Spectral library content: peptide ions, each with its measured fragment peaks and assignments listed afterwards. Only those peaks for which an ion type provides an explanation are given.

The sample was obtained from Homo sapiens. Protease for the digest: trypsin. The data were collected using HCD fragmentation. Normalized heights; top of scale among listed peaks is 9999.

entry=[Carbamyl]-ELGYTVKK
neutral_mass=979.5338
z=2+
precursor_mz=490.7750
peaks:
72.081  1013 Imm-V
84.045  1366 Imm-E-H2O
84.081  1540 Imm-K-NH3
86.097  5268 Imm-L/I
102.055  3681 Imm-E
129.102  3193 y1-H2O
130.087  1345 y1-NH3
136.076  2408 Imm-Y
145.061  4309 a1
147.113  2206 y1
173.056  9999 b1
228.171  603 int. VK
257.198  416 y2-H2O
258.145  168 a2
275.208  2221 y2
286.140  1138 b2
304.130  859 int. GYT-H2O
319.699  153 y5++
322.140  842 int. GYT
343.159  915 b3
348.208  428 y6++
374.277  798 y3
404.752  995 y7++
421.209  369 int. GYTV
475.324  2353 y4
482.259  798 p-NH3++
589.266  183 b5-H2O
638.389  1203 y5
677.399  310 y6-H2O
695.409  5444 y6
808.495  1930 y7
//
Match confidence: 99%

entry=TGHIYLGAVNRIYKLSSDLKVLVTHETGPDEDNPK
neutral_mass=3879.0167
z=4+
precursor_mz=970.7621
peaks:
110.072  5185 Imm-H
129.103  1183 y1-H2O
136.076  207 Imm-Y
147.113  455 y1
195.088  465 int. GH
223.155  1709 int. HI-CO
226.155  808 y2-H2O
239.114  578 int. TH
244.166  2522 y2
251.151  1786 int. HI
267.110  197 int. HE
278.125  1883 b3-H2O
296.136  9999 b3
308.172  201 int. GHI
341.182  649 y3-NH3
358.209  2064 y3
368.157  399 int. THE
381.225  1925 a4
409.220  3811 b4
440.324  186 int. KVLV
473.239  768 y4
544.286  771 a5
554.272  369 b5-H2O
572.284  2204 b5
584.267  216 y5-H2O
602.278  2272 y5
657.373  570 a6
667.363  348 b6-H2O
670.296  189 y12++
685.367  2226 b6
742.394  387 b7
814.353  961 y7
871.379  1490 y8
972.426  2175 y9
1083.466  354 y10-H2O
1084.467  376 y10-H2O M+1
1101.473  1144 y10
1157.949  465 y31+++
1238.530  1367 y11
1339.576  1527 y12
1438.653  619 y13
1551.737  660 y14
//
Match confidence: 99%

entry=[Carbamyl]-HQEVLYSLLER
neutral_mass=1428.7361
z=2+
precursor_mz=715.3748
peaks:
136.076  1263 Imm-Y
153.077  3720 a1
175.119  5590 y1
181.072  4279 b1
258.109  691 int. QE
287.134  615 y2-NH3
292.104  3454 b2-NH3
304.161  905 y2
309.131  1737 b2
357.177  1079 int. QEV
400.219  727 y3-NH3
417.246  945 y3
421.146  6889 b3-NH3
438.173  1499 b3
520.215  2837 b4-NH3
530.329  879 y4
537.241  568 b4
616.336  655 y10-H2O++
617.362  3825 y5
780.425  7934 y6
893.510  9999 y7
992.577  7704 y8
1103.609  1030 y9-H2O
1121.620  8442 y9
1231.672  731 y10-H2O
1232.655  1539 y10-NH3
1249.678  7323 y10
//
Match confidence: 99%

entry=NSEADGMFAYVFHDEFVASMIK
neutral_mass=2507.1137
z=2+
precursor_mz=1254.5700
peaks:
110.072  4370 Imm-H
120.081  6786 Imm-F
129.103  3982 y1-H2O
130.087  2990 y1-NH3
136.076  2717 Imm-Y
147.113  4848 y1
174.088  1208 a2
185.057  4494 b2-NH3
199.072  2352 int. SE-H2O
202.083  7465 b2
217.082  1116 int. SE
219.081  1271 int. SM
219.113  1089 int. FA
253.094  4648 int. HD
260.198  5107 y2
285.135  2780 int. FH
313.115  3015 b3-H2O
314.098  2683 b3-NH3
331.124  4982 b3
336.137  1108 int. GMF
364.128  2536 int. HDE-H2O
382.138  2219 int. HDE
384.154  1236 b4-H2O
385.136  3415 b4-NH3
391.237  3164 y3
400.162  1062 int. FHD
478.270  6337 y4
529.206  2824 int. FHDE
549.305  6005 y5
556.198  3169 b6-H2O
557.187  1402 b6-NH3
574.207  1230 b6
648.377  2903 y6
687.250  1371 b7-H2O
688.228  3762 b7-NH3
705.255  1339 b7
795.449  2441 y7
835.292  1267 b8-NH3
924.486  1316 y8
1039.513  3086 y9
1176.571  7817 y10
1323.647  9999 y11
1422.724  4687 y12
1585.767  6327 y13
1656.822  2849 y14
1657.833  4143 y14 M+1
1803.854  2463 y15
//
Match confidence: 99%